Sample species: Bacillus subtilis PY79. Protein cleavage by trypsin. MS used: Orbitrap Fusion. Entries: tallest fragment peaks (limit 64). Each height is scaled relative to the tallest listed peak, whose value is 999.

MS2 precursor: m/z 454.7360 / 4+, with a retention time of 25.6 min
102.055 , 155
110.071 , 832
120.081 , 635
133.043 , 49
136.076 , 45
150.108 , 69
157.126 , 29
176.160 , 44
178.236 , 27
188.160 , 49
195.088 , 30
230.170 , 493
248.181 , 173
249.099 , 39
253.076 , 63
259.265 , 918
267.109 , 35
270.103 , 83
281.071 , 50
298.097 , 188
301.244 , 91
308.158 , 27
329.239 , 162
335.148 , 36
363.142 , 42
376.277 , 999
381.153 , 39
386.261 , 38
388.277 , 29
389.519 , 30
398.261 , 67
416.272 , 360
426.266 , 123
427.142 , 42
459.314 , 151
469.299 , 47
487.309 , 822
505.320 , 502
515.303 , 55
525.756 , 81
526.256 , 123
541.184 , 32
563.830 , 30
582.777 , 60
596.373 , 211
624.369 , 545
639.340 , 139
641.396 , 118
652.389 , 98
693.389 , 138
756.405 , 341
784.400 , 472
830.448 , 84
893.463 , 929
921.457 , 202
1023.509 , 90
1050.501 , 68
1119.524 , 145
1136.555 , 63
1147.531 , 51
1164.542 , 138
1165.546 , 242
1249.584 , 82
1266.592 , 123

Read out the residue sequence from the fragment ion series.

Precursor at m/z 454.7360 and 4+, hence neutral mass 1814.915 Da.

y ladder from the C-terminus, baseline water + proton = 19.018:
y1 376.277: +357.259 = K(+229.16)
y2 505.320: +129.043 = E
y3 652.389: +147.069 = F
The last y ion falls 1163.53 short of MH+, which corresponds to a gap of unknown composition

Series: b; read from: N-terminus; start: a proton (1.007):
b1 329.239: +328.232 = V with the terminal +229.16
b2 416.272: +87.033 = S
b3 487.309: +71.037 = A
b4 624.369: +137.060 = H
b5 784.400: +160.031 = C(+57.02)
b6 921.457: +137.057 = H
b7 1050.501: +129.044 = E
b8 1164.542: +114.041 = N
Last b ion to whole peptide (MH+, less water): 633.37 = a gap of unknown composition

The sequence assigned to this spectrum is [TMT6plex]-VSAHC[Carbamidomethyl]HENFEK[TMT6plex], and its computed mass is 1814.914 Da.

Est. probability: 0.99
Fragment assignments:
102.06  imm. E
110.07  imm. H
120.08  imm. F
133.04  imm. C(cam)
230.17  tag ion
249.10  int(HE-H2O)
267.11  int(HE)
270.10  int(HC[Carbamidomethyl]-CO)
298.10  int(HC[Carbamidomethyl])
301.24  a(1)
329.24  b(1)
363.14  int(HEN-H2O)
376.28  y(1)
381.15  int(HEN)
388.28  a(2)
398.26  b(2)-H2O
416.27  b(2)
427.14  int(C[Carbamidomethyl]HE)
459.31  a(3)
469.30  b(3)-H2O
487.31  b(3)
505.32  y(2)
525.76  b(7)++
541.18  int(C[Carbamidomethyl]HEN)
582.78  b(8)++
596.37  a(4)
624.37  b(4)
652.39  y(3)
756.41  a(5)
784.40  b(5)
893.46  a(6)
921.46  b(6)
1050.50  b(7)
1136.56  a(8)
1164.54  b(8)